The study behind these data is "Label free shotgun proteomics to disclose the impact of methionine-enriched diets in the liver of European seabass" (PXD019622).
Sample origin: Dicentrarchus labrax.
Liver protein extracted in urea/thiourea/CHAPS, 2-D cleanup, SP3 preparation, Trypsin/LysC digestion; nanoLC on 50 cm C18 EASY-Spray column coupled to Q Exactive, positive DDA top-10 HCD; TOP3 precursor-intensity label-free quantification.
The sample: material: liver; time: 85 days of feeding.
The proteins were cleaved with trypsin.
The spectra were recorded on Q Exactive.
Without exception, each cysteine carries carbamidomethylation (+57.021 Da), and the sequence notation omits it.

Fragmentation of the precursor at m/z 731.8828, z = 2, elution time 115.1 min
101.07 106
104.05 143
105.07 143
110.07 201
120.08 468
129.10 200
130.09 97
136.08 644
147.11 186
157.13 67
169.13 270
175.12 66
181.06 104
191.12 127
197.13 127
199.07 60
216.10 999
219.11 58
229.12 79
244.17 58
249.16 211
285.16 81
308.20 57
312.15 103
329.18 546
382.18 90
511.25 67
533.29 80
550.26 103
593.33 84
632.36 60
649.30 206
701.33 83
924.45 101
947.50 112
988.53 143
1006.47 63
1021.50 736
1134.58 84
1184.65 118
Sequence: SQILPPLMFDSSK [high, 90%]
Mods: none
Formula: C66H107N15O20S
Calculated monoisotopic mass: 1461.7538 Da
Error: -1.8 ppm
Share of listed intensity explained: 55%
Bond coverage: 5 of 12
Protein match: Acyl-coenzyme A thioesterase 1 (A0A8C4FF23)
Residues the ladder does not order: S1-Q2, P6-S12
Peak labels:
- 216.10: b2
- 1021.50: y9
- 329.18: b3
- 120.08: imm. F
- 129.10: y1-H2O
- 147.11: y1
- 104.05: imm. M
- 101.07: imm. Q
- 312.15: b3-NH3
- 924.45: y8
- 130.09: y1-NH3
- 1134.58: y10
- 701.33: internal PPLMFD
- 511.25: y9^2
- 199.07: b2-NH3
- 308.20: internal LPP